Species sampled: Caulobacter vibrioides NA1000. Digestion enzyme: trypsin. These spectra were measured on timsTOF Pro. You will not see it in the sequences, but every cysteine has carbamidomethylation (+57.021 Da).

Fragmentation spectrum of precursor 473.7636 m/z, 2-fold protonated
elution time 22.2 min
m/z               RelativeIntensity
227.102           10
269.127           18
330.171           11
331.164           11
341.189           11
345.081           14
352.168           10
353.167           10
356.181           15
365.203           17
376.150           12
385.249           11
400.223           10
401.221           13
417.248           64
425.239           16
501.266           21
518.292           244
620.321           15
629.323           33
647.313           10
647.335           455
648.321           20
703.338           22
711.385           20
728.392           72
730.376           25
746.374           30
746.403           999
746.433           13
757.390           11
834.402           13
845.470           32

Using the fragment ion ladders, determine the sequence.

The precursor, m/z 473.7636 with charge state 2+, has neutral mass 945.513 Da.

y series, read from the C-terminus, beginning at water plus a proton (19.018):
y(n) 417.248: +398.230 = a gap (residues unknown)
y(n) 518.292: +101.044 = T
y(n) 647.335: +129.043 = E
y(n) 746.403: +99.068 = V
y(n) 845.470: +99.067 = V
Gap from the last y ion to MH+: 101.05 = T

Combined: TVVET[gap 398.230]. These steps give only the mass of each gap.

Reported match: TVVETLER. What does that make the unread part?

398.230: LER, 398.228 by calculation
Peptide mass: 945.513 Da (calculated).

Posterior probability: 99%
Ion assignments:
- y_3, 417.248
- y_4, 518.292
- y_5, 647.335
- y_6, 746.403
- y_7, 845.470
- y_3-NH3, 400.223
- y_4-NH3, 501.266
- y_5-H2O, 629.323
- y_6-H2O, 728.392